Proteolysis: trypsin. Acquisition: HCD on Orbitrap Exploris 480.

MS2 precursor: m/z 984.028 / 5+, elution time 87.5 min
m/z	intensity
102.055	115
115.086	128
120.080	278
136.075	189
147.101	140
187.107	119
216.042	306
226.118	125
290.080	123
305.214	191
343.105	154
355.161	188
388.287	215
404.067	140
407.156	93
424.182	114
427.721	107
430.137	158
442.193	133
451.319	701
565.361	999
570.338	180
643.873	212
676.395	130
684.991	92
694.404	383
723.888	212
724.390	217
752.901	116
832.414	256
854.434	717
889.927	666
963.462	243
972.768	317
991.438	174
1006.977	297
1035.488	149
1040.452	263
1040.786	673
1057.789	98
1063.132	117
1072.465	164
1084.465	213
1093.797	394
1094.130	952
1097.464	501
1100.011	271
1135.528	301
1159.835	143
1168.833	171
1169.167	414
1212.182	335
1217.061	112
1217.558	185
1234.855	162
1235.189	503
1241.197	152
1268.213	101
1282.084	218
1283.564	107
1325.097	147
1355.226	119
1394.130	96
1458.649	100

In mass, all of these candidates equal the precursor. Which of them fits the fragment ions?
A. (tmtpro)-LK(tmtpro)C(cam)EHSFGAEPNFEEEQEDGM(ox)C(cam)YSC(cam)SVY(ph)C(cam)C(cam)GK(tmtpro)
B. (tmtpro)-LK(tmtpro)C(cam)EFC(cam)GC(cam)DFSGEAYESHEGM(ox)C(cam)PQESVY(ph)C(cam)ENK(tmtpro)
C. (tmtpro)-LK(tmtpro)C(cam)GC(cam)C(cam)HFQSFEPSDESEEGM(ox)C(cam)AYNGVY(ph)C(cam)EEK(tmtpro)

B
The number of matched b and y ions is 2 for A, 23 for B and 1 for C.

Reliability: 0.98
Explained peaks:
| m/z | ion |
|---|---|
| 102.055 | immonium E |
| 120.080 | immonium F |
| 136.075 | immonium Y |
| 187.107 | int SV |
| 216.042 | immonium Y(ph) |
| 226.118 | int PQ |
| 290.080 | int C(cam)E |
| 305.214 | tag ion |
| 343.105 | int VY(ph) |
| 355.161 | int PQE |
| 404.067 | int Y(ph)C(cam) |
| 407.156 | int DFSG |
| 427.721 | y4 2+ |
| 430.137 | int SVY(ph) |
| 442.193 | int PQES |
| 451.319 | y1 |
| 565.361 | y2 |
| 570.338 | b4 2+ |
| 643.873 | b5 2+ |
| 676.395 | y3-H2O |
| 694.404 | y3 |
| 723.888 | b6 2+ |
| 724.390 | b6 2+ isotope |
| 832.414 | b8 2+ |
| 854.434 | y4 |
| 889.927 | b9 2+ |
| 963.462 | b10 2+ |
| 991.438 | b20 3+ |
| 1006.977 | b11 2+ |
| 1035.488 | b12 2+ |
| 1040.452 | b21 3+ |
| 1040.786 | b21 3+ isotope |
| 1093.797 | b22 3+ |
| 1094.130 | b22 3+ isotope |
| 1097.464 | y5 |
| 1100.011 | b13 2+ |
| 1135.528 | b14 2+ |
| 1168.833 | b24 3+ |
| 1169.167 | b24 3+ isotope |
| 1217.061 | b15 2+ |
| 1217.558 | b15 2+ isotope |
| 1283.564 | y7 |
| 1325.097 | b17 2+ |